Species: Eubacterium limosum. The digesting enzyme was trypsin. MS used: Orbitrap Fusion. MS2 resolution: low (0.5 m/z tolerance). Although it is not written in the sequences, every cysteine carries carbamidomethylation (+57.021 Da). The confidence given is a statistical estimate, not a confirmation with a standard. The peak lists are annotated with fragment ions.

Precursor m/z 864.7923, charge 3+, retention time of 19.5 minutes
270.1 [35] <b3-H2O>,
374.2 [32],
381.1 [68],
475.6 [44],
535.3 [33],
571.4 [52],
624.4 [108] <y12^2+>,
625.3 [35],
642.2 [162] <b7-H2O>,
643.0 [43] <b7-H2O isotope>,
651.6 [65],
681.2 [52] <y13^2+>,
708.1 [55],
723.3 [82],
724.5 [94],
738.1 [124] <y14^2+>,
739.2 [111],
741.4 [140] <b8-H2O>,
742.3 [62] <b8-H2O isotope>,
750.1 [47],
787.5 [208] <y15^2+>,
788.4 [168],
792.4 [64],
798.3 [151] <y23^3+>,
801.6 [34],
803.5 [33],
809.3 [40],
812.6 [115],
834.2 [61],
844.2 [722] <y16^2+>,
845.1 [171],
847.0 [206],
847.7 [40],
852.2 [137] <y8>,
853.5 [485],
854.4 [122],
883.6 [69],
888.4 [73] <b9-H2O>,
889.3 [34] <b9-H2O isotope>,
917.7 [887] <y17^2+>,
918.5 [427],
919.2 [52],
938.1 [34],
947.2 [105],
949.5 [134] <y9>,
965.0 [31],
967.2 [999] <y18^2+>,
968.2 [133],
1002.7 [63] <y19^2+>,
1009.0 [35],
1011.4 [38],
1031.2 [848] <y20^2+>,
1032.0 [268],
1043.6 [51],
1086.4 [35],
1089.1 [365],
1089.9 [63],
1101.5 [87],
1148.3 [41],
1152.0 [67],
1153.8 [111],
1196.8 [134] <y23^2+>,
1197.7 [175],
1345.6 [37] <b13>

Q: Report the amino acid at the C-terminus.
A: K, lysine.

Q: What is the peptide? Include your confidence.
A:
1. EASEDGAVFIVNIGLKPAATLGEYK (prob. 0.99)

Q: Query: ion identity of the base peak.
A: m/z 967.2 corresponds to y18^2+, i.e. the last 18 residues (VFIVNIGLKPAATLGEYK), charge 2+.

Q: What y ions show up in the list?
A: y8, y9, y12, y13, y14, y15, y16, y17, y18, y19, y20 and y23.

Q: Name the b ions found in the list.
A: b13.

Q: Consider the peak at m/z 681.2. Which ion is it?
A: The ion y13^2+ accounts for m/z 681.2: the last 13 residues (IGLKPAATLGEYK), charge 2+.